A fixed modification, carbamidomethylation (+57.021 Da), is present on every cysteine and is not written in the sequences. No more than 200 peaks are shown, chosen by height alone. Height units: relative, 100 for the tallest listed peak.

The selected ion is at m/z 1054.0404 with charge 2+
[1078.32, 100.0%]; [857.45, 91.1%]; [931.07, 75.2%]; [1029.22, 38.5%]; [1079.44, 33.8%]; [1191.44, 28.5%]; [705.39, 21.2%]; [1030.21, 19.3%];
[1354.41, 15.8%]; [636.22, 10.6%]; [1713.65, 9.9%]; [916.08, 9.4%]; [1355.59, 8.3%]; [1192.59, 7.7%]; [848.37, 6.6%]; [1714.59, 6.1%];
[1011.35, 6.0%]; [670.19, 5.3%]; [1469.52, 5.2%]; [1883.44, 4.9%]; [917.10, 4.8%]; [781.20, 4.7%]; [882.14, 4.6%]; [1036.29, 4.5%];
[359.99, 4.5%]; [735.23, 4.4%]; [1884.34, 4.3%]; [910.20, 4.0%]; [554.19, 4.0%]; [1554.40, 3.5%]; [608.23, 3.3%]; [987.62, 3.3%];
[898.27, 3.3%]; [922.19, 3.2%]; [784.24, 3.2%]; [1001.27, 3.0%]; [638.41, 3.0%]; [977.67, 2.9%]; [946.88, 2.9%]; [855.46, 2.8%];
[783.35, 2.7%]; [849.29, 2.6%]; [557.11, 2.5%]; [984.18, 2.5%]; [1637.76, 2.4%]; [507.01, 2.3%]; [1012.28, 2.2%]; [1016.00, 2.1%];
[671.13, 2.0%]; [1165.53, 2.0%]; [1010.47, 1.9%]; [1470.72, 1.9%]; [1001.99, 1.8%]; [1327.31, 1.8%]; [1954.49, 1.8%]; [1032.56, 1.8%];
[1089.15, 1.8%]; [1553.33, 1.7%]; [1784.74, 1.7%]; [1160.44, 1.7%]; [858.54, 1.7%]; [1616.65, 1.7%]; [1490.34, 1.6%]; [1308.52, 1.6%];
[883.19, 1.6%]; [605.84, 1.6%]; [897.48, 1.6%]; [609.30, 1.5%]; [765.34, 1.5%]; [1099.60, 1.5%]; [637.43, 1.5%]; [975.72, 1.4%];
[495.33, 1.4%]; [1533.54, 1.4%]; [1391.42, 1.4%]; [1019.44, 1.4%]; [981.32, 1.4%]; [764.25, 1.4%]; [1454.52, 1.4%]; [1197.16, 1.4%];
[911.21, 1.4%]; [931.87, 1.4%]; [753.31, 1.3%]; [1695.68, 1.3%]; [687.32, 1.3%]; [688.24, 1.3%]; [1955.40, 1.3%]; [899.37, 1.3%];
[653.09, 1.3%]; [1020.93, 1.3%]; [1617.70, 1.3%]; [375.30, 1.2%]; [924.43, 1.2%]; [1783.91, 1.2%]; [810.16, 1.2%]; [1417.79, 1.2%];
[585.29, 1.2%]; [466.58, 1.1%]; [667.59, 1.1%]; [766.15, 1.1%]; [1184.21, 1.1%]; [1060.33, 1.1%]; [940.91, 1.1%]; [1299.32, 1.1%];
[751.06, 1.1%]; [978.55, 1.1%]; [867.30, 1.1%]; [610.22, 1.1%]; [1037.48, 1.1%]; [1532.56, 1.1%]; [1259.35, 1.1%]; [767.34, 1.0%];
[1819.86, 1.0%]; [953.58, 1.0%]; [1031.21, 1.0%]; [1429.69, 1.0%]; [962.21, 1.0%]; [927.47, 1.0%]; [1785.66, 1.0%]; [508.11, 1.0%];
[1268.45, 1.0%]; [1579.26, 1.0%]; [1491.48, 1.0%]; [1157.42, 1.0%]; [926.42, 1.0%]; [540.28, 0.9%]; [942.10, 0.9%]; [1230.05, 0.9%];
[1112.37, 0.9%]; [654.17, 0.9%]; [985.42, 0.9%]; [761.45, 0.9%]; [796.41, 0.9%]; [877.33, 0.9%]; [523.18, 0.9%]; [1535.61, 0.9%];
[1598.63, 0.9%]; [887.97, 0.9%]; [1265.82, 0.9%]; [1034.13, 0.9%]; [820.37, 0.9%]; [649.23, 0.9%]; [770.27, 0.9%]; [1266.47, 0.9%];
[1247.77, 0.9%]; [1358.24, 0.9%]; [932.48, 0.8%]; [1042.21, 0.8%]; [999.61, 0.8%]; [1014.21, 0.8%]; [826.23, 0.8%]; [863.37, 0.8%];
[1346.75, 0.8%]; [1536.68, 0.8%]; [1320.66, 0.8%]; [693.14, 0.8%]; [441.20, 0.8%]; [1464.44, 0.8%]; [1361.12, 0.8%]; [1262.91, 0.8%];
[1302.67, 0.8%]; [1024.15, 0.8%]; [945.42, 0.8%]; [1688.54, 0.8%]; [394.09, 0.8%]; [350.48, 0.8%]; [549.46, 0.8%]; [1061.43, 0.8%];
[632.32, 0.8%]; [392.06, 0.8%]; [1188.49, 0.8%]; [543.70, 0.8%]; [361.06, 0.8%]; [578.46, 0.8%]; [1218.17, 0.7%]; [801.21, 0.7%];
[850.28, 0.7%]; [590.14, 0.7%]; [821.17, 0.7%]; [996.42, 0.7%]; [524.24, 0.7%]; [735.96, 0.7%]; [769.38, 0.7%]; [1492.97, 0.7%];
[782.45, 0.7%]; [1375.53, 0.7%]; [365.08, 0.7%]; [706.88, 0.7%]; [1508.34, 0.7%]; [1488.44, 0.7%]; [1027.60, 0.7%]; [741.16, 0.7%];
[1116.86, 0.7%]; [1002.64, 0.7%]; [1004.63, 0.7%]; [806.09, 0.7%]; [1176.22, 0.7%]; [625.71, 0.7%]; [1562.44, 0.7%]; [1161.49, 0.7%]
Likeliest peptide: FVFPFDYLPAEQVCAVAK[Label:13C(6)] (confident, 99%)
Chemical formula: C95[13C]6H145N21O26S
Monoisotopic mass: 2106.0592 Da
Precursor mass error: +3.4 ppm
Matched intensity: 65%
Source protein: Dysferlin (Dysf, Q9ESD7)
Neutral mass: 2106.066 Da
Order not fixed by the main ion series: F1-V2, P4-F5, P9-A10, Q12-V13, C14-K18
Fragment assignments:
y5	554.19
y7 +QV	781.20
y8 +E	910.20
y10 +PA	1078.32
y11 +L	1191.44
y12 +Y	1354.41
y13 +D	1469.52
y15 +PF	1713.65
y15 2+	857.45
y16 2+ +F	931.07
b7	916.08
b8 +L	1029.22
y6-NH3	636.22
b7-H2O	898.27
b8-H2O	1011.35
a8	1001.27
b7-H2O iso1	899.37
y8 iso1	911.21
b7 iso1	917.10
b8 iso1	1030.21
y10 iso1	1079.44
y11 iso1	1192.59
y12 iso1	1355.59
y15 iso1	1714.59

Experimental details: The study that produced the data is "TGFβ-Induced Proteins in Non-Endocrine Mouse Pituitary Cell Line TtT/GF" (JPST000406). The sample analysed here came from Mus musculus. Recorded for this sample: strain: TtT/GF; material: cultured cells; silac mix: vehicle (light) and SB431542 TGFβ receptor I inhibitor (heavy); fraction: fraction 3. Proteolysis: trypsin. Instrument: LTQ Orbitrap. Fragments were measured at unit resolution, so match them within 0.5 m/z.